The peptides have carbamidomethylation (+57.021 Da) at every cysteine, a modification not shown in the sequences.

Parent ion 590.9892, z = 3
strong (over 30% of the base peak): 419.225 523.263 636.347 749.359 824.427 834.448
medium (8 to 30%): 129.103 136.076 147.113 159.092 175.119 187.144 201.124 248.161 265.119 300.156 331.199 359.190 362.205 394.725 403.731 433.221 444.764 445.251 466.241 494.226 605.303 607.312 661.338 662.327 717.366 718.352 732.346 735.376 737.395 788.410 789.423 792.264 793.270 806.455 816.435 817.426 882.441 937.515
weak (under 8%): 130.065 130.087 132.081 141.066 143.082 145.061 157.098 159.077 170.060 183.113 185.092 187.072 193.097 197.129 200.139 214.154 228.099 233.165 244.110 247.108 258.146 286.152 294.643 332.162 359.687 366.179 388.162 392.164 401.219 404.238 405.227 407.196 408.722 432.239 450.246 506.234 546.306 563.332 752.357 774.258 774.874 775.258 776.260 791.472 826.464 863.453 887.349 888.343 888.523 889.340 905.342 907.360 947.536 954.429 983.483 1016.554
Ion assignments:
175.119 y1 +R
466.241 y3 +YQ
523.263 y4 +G
636.347 y5 +I
737.395 y6 +T
824.427 y7 +S
937.515 y8 +L
450.246 b4
563.332 b5 +I
735.376 b7 +DG
834.448 b8 +V
947.536 b9 +L
286.152 y2-17
506.234 y4-17
432.239 b4-18
433.221 b4-17
546.306 b5-17
661.338 b6-17
717.366 b7-18
718.352 b7-17
359.190 b7-18^2+
816.435 b8-18
817.426 b8-17
408.722 b8-18^2+
1016.554 b10-18
214.154 a2
806.455 a8
129.103 int(GV-28)
157.098 int(GV)
183.113 int(LS-18)
201.124 int(LS)
366.179 int(HID)
136.076 immonium Y
Likeliest peptide: QLAHIDGVLSTIGYQR - firm, 99%
Elemental formula: C78H127N23O24 | Theoretical neutral mass: 1769.9424 Da | Mass error: +1.9 ppm | Stretches of unproven order: Q1-H4, D6-G7, Y14-Q15

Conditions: Digestion protease: trypsin. Fragmentation technique: HCD.